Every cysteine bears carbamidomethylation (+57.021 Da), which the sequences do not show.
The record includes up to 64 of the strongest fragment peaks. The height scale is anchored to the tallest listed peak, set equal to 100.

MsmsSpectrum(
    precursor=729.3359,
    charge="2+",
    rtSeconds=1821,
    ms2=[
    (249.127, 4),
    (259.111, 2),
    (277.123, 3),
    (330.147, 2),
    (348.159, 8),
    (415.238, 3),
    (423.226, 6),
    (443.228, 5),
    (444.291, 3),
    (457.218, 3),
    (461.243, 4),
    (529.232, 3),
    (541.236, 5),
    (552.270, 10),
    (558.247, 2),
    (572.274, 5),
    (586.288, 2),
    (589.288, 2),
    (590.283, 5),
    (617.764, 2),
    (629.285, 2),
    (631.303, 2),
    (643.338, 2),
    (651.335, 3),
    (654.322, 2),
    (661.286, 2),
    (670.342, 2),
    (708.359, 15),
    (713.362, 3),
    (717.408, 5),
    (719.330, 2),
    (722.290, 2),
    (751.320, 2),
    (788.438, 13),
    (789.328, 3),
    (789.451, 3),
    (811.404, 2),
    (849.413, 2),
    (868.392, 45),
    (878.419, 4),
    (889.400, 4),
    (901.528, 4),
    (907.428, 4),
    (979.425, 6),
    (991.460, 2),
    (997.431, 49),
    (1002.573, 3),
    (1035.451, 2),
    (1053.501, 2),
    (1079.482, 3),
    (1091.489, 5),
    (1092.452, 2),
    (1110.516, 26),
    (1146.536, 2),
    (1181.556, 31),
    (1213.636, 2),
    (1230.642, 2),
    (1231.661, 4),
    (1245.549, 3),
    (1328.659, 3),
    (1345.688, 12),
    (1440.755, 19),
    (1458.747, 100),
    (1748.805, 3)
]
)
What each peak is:
y3 423.226
y4 552.270
y5 651.335
y6 708.359
y7 868.392
y8 997.431
y9 1110.516
y10 1181.556
b2 277.123
b3 348.159
b4 461.243
b5 590.283
b9 1035.451
y8-H2O 979.425
b2-H2O 259.111
b3-H2O 330.147
b4-H2O 443.228
b5-H2O 572.274
b7-H2O 789.328
a2 249.127
Ranked matches:
#1 EFALECGVEFEK - 0.99
Mods: only the fixed ones | Precursor mass error: +1.9 ppm | Backbone bonds with an ion: 8 of 11 | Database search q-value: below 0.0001 | Neutral mass: 1456.657 Da | Residues the ladder does not order: E1-F2, F10-K12

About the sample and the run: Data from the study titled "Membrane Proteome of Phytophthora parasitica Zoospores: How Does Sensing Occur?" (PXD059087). The analysed material came from Phytophthora nicotianae. Recorded for this sample: material: zoospore flagella membrane fraction; time: zoospore stage; medium: V8 liquid medium, then 2% water agar for 7 days, zoospores released in water; extract: membrane-enriched (Mem-PER), SDS-PAGE gel band in-gel tryptic digest. Enzyme: trypsin. The spectra were recorded on timsTOF Pro.